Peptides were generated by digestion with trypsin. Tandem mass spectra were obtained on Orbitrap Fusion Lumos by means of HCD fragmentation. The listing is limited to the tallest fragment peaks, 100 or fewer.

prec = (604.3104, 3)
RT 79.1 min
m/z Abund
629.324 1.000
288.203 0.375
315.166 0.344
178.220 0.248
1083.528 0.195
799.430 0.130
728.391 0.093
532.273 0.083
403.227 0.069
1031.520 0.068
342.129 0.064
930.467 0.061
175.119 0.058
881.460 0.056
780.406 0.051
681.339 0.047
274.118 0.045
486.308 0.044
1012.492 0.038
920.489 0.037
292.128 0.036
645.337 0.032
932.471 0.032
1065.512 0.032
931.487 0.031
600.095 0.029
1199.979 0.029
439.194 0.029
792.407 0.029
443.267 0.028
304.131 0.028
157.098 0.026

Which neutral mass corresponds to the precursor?
1809.909 Da, where the mass equals 3 times (m/z − 1.00728).

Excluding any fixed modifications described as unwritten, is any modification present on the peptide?
Yes. Modification entry: a diglycine remnant of ubiquitin on K5.

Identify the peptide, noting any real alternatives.
1) GSFFK(+114.04)VTMAVPEDLR - very high, 99%

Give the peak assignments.
175.12 → y1
274.12 → b3-H2O
288.20 → y2
292.13 → b3
304.13 → TMA internal
315.17 → y5^2+
342.13 → PED internal
403.23 → y3
439.19 → b4
532.27 → y4
629.32 → y5
681.34 → b5
728.39 → y6
780.41 → b6
799.43 → y7
881.46 → b7
930.47 → y8
1012.49 → b8
1031.52 → y9
1065.51 → b9-H2O
1083.53 → b9

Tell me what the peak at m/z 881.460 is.
That peak, m/z 881.460, is b7: the first 7 residues (GSFFKVT), charge 1+.

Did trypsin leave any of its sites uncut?
The peptide contains none.